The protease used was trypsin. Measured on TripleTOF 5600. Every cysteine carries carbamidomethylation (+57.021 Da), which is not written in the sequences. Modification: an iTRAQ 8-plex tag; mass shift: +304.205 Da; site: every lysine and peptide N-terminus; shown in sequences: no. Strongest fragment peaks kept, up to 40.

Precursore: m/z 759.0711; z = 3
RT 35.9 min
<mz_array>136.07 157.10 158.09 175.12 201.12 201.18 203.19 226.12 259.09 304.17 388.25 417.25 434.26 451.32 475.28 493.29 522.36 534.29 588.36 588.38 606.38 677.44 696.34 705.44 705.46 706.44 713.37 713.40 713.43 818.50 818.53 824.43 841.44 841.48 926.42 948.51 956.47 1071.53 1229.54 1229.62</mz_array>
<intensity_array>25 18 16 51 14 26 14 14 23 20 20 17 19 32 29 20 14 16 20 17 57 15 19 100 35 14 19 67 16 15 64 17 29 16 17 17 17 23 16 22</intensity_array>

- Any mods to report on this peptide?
  No modification to report.

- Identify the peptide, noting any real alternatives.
  #1 TSLVIVESADDQPQALER, confident, 99%

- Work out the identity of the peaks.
  y1	175.12
y2	304.17
y3	417.25
y6	713.40
y7	841.44
y8	956.47
b2	493.29
b3	606.38
b4	705.44
b5	818.53
y7-NH3	824.43
b2-H2O	475.28
b3-H2O	588.36
int. SL	201.12

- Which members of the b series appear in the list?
  b2, b3, b4 and b5.